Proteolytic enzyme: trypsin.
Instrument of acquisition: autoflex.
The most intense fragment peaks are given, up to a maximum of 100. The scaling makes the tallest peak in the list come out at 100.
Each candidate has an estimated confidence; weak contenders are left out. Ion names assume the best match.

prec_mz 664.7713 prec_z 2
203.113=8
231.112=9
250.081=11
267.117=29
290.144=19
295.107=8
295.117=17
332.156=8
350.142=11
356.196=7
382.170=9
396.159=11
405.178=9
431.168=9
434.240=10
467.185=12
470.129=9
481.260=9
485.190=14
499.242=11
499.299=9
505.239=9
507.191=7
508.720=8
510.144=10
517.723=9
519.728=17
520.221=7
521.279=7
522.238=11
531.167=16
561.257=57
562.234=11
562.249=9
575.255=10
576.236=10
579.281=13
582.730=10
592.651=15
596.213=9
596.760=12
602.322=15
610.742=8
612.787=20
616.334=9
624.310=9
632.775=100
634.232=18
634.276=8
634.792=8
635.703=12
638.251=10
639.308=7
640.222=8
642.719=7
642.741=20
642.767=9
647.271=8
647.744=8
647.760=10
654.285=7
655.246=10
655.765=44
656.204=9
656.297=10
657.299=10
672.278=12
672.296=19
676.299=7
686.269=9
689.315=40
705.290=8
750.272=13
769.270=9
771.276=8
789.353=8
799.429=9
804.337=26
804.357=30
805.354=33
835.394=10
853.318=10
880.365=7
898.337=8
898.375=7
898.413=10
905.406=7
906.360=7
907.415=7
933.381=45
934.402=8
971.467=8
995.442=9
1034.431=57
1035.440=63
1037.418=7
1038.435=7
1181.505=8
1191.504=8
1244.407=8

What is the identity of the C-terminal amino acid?
R (arginine).

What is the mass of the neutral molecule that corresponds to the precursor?
Applying (m/z − 1.00728) × 2 yields 1327.528 Da.

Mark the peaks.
[(290.144, "y2"), (405.178, "y3"), (561.257, "y5"), (689.315, "y6"), (804.357, "y7"), (933.381, "y8"), (1034.431, "y9"), (517.723, "y9²⁺"), (1181.505, "y10"), (295.107, "b2"), (396.159, "b3"), (640.222, "b5"), (672.296, "y6-NH3"), (508.720, "y9-H2O²⁺"), (582.730, "y10-NH3²⁺"), (231.112, "b2-CH4SO"), (332.156, "b3-CH4SO"), (507.191, "b4-H2O"), (750.272, "b6-H2O"), (906.360, "b8-H2O"), (267.117, "a2"), (632.775, "precursor-CH4SO²⁺"), (655.765, "precursor-H2O²⁺"), (1035.440, "y9 iso1")]

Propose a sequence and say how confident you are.
M(ox)FTEDQGVDDR
Confidence: 0.99

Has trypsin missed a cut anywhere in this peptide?
There are none.

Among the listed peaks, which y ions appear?
y2, y3, y5, y6, y7, y8, y9 and y10.

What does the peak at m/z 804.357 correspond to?
m/z 804.357 is due to y7, that is, the last 7 residues (DQGVDDR), charge 1+.

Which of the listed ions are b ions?
b2, b3 and b5.